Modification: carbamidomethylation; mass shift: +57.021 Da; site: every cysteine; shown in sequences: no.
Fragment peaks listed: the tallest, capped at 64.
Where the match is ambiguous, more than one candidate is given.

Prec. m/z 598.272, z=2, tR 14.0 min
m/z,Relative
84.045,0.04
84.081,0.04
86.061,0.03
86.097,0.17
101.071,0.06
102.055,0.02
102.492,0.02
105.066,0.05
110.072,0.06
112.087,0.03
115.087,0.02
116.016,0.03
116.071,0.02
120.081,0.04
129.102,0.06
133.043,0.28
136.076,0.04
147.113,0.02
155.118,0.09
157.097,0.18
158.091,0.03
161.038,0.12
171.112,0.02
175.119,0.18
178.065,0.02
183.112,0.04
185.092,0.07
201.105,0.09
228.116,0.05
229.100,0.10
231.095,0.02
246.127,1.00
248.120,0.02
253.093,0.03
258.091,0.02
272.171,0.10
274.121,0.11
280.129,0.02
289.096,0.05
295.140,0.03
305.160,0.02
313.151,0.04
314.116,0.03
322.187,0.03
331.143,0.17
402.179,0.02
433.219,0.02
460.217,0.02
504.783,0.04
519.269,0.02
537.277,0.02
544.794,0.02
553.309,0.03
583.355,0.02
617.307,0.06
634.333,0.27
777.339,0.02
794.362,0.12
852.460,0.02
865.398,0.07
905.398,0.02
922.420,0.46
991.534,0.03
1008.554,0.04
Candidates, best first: {"CIGACPSQFR": "secure"}
Mods: only the fixed ones | Share of listed intensity explained: 74% | Protein match: Growth/differentiation factor 15 (GDF15, Q99988) | Residues: 240-249 | Organism: Homo sapiens | Observed mass: 1194.529 Da | Termini: one end was not made by the enzyme | Residues the ladder does not order: C1-I2, S7-Q8
Assignments: 246.127 a(2), 922.420 y(8), 133.043 a(1), 634.333 y(5), 157.097 int. PS-CO, 175.119 y(1), 331.143 b(3), 86.097 Imm-L/I, 794.362 y(6), 274.121 b(2), 185.092 int. PS, 865.398 y(7), 617.307 y(5)-NH3, 101.071 Imm-Q, 289.096 int. GAC, 84.045 Imm-Q-NH3, 120.081 Imm-F, 313.151 int. PSQ, 112.087 Imm-R-NH3, 158.091 y(1)-NH3, 295.140 int. PSQ-H2O, 322.187 y(2), 905.398 y(8)-NH3, 777.339 y(6)-NH3, 171.112 int. IG, 402.179 b(4), 258.091 int. CP, 305.160 y(2)-NH3, 537.277 y(4), 519.269 y(4)-H2O, 460.217 int. PSQF, 433.219 y(3)-NH3

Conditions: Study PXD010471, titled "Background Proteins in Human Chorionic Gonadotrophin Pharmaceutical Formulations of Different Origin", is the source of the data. The sample comes from Homo sapiens. Protease for the digest: trypsin. Instrument = Q Exactive; fragmentation = HCD.